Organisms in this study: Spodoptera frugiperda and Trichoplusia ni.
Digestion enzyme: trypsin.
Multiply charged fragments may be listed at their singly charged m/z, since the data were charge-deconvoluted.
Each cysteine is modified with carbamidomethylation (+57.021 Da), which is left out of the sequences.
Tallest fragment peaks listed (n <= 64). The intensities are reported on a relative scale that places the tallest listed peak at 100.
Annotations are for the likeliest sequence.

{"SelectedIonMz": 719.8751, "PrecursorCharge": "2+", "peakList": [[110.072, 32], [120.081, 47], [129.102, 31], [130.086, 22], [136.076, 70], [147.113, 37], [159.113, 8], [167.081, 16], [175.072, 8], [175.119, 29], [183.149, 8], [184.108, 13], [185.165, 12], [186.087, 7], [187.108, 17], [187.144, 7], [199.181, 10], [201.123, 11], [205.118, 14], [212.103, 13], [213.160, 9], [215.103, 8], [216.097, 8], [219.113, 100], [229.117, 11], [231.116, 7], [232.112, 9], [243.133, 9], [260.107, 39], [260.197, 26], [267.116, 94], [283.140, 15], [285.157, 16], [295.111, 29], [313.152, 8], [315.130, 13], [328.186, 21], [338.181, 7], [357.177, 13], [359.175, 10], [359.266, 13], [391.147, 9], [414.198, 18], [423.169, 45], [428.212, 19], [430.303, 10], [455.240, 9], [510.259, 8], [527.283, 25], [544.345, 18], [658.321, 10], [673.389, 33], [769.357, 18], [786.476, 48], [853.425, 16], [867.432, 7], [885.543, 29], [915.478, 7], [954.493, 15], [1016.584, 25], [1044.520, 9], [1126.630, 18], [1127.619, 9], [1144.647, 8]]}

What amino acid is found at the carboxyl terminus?
Lysine, K.

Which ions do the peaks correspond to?
a2+	267.116
immonium Y	136.076
y7+	786.476
b3+	423.169
internal-MQ	260.107
y1+	147.113
y6+	673.389
y1-H2O+	129.102
b2+	295.111
y8+	885.543
y2+	260.197
y9+	1016.584
y1-NH3+	130.086
internal-IENA	428.212
y10-H2O+	1126.630
internal-ENAV	414.198
y5+	544.345
internal-NAV	285.157
internal-ENA	315.130
y3+	359.266
internal-IEN	357.177
internal-VI-CO	185.165
y4+	430.303
internal-QMV	359.175
internal-MQ-CO	232.112
internal-IE	243.133
y10-NH3+	1127.619
internal-VI	213.160
internal-MQM	391.147
y10+	1144.647
internal-NA	186.087
internal-MV	231.116

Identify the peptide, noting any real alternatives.
YMQMVIENAVIK - 99%

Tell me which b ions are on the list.
b2 and b3.

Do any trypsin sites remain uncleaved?
Zero.

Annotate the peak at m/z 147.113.
The peak at m/z 147.113 is the ion y1+, which here means the last residue (K), charge 1+.